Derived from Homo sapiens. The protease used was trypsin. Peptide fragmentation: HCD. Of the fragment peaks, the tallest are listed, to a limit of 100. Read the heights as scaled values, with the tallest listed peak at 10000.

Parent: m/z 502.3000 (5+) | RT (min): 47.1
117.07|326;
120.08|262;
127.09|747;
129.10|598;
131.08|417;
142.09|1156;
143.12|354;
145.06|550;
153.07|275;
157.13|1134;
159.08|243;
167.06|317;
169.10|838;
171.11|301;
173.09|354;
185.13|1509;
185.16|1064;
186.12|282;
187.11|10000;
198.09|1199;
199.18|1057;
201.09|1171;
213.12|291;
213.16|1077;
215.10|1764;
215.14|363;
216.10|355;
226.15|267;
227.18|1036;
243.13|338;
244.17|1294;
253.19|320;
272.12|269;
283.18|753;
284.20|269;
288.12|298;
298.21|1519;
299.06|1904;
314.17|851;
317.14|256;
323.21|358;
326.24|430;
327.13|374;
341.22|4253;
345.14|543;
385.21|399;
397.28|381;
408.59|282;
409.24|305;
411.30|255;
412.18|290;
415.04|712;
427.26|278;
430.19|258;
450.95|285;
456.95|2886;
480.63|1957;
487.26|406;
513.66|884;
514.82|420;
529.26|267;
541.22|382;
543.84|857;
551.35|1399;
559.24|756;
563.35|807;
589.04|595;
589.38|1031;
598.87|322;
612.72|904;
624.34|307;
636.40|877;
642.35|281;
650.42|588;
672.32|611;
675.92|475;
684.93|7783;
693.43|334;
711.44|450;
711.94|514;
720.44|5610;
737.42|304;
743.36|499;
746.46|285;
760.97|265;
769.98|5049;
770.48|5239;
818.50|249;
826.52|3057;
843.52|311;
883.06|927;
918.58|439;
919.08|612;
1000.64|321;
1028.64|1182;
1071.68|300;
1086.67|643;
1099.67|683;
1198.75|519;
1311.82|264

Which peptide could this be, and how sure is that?
#1 DVGSAELALLVAPGKPRPGKPLPPK (0.99)

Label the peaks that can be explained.
* 187.11 = a2
* 684.93 = y13(2+)
* 720.44 = y14(2+)
* 770.48 = y15(2+) iso1
* 769.98 = y15(2+)
* 341.22 = y3
* 826.52 = y16(2+)
* 456.95 = y13(3+)
* 480.63 = y14(3+)
* 215.10 = b2
* 298.21 = int(LAL)
* 185.13 = int(LA)
* 551.35 = y5
* 244.17 = y2
* 198.09 = int(GSA-H2O)
* 201.09 = int(AE)
* 157.13 = int(LA-CO)
* 213.16 = int(LV)
* 185.16 = int(LV-CO)
* 199.18 = int(LL-CO)
* 227.18 = int(LL)
* 589.38 = y17(3+) iso1
* 883.06 = y17(2+)
* 612.72 = y18(3+)
* 513.66 = y15(3+)
* 636.40 = y12(2+)
* 543.84 = y10(2+)
* 314.17 = int(AEL)
* 169.10 = int(AP)
* 559.24 = b6
* 283.18 = int(PGK)
* 1086.67 = y10
* 919.08 = y18(2+) iso1
* 672.32 = b7
* 129.10 = y1-H2O
* 589.04 = y17(3+)
* 650.42 = y19(3+)
* 145.06 = int(GS)
* 345.14 = int(GSAE)
* 743.36 = b8
* 918.58 = y18(2+)
* 326.24 = int(LLV)
* 131.08 = int(SA-CO)
* 385.21 = int(AELA)
* 541.22 = b6-H2O
* 397.28 = int(ALLV)
* 215.14 = int(EL-CO)
* 323.21 = y3-H2O
* 216.10 = int(GSA)
* 173.09 = int(AE-CO)
* 243.13 = int(EL)
* 693.43 = y20(3+)
* 117.07 = int(GS-CO)
* 171.11 = y3(2+)
* 288.12 = int(SAE)
* 412.18 = b5-H2O
* 186.12 = int(GK)
* 427.26 = int(ELAL)
* 272.12 = b3
* 284.20 = int(LVA)
* 226.15 = y2-H2O
* 430.19 = b5
* 411.30 = int(LALL)
* 159.08 = int(SA)